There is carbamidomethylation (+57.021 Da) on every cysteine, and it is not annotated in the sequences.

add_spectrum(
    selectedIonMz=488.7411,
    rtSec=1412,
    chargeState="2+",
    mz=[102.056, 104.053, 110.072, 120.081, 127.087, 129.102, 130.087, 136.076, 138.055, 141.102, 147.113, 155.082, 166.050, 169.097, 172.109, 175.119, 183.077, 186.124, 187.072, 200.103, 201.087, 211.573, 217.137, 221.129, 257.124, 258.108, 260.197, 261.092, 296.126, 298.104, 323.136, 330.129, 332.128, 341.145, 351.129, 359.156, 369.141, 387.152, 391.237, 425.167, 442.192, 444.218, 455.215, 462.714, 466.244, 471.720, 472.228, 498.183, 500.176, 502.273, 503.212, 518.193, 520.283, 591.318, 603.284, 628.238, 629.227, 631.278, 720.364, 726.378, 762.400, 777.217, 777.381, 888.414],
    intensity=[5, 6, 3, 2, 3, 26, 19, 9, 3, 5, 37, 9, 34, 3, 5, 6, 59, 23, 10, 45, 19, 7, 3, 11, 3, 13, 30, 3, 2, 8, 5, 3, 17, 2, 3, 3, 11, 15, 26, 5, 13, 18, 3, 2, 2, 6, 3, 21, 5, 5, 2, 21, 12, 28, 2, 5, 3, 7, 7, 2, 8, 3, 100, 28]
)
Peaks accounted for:
147.113: y1
260.197: y2
391.237: y3
520.283: y4
591.318: y5
720.364: y6
777.381: y7
200.103: b2
257.124: b3
129.102: y1-H2O
130.087: y1-NH3
502.273: y4-H2O
888.414: y8-NH3
444.218: y8-H2O++
183.077: b2-NH3
369.141: b4-NH3
172.109: a2
187.072: int. GE
201.087: int. EA
258.108: int. GEA
261.092: int. EM
330.129: int. EAE
332.128: int. AEM
387.152: int. GEAE
102.056: imm. E
104.053: imm. M
Ranking:
1) AQGEAEMIK: 0.99
PTMs: none
Molecular formula: C40H69N11O15S
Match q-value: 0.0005
Source protein: Band 7 domain-containing protein (CD630_08810, Q18A72)
Protein's organism: Clostridioides difficile
Neutral mass: 975.468 Da

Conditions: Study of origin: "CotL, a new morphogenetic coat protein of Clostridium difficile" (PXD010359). The sample derives from Clostridioides difficile 630. Experimental condition: strain: 630; material: spores; extract: total spore proteins, urea 8 M. Proteolysis: trypsin. Mass spectrometer: Q Exactive HF. Fragmentation method: HCD.